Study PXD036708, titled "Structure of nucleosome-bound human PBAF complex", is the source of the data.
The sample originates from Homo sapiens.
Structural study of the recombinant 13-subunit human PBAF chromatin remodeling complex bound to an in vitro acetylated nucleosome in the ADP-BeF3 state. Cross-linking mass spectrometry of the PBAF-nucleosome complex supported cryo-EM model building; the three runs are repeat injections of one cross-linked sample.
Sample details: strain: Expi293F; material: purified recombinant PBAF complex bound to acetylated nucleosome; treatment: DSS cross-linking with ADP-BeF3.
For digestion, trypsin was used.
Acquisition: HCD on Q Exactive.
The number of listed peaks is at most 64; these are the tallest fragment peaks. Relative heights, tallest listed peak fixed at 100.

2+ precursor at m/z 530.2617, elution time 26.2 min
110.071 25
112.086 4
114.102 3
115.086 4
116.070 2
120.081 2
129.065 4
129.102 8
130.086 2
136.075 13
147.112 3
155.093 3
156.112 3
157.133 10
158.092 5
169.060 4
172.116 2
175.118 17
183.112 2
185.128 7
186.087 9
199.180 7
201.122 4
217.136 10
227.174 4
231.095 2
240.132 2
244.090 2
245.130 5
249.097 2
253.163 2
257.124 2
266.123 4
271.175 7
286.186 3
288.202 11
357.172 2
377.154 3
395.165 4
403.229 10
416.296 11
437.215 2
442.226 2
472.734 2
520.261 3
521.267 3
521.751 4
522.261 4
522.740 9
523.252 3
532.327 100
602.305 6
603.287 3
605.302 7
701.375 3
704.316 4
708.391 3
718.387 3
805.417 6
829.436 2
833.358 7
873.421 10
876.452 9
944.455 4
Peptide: no reliable match
Measured neutral mass: 1058.509 Da